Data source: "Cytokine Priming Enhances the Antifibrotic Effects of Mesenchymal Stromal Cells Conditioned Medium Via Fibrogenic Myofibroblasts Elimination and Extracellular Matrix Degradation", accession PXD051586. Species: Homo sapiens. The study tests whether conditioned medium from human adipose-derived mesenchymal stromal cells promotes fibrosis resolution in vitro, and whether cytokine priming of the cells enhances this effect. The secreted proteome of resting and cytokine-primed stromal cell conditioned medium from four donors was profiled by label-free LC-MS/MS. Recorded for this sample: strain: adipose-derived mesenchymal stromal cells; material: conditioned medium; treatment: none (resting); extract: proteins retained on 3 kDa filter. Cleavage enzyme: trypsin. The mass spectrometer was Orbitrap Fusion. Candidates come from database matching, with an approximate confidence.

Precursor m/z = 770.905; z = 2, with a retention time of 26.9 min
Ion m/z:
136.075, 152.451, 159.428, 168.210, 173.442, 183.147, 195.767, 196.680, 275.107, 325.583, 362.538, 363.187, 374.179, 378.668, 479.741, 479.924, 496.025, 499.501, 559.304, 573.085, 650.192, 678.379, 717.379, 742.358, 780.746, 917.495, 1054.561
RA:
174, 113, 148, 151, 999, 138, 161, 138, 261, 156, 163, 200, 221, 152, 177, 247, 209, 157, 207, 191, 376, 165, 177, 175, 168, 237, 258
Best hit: LC[+58.0055]VLHEKTPVSEK (99%)
Elemental formula: C67H113N17O22S | Calculated mass: 1539.7967 Da | Intensity explained: 23% | Backbone bonds with an ion: 6 of 12 | Protein match: Albumin (ALB, P02769) | Taxon: Bos taurus | Measured neutral mass: 1539.795 Da
Fragment ions:
* 275.107 = b2
* 1054.561 = y9
* 917.495 = y8
* 374.179 = b3
* 559.304 = y5
* 363.187 = y3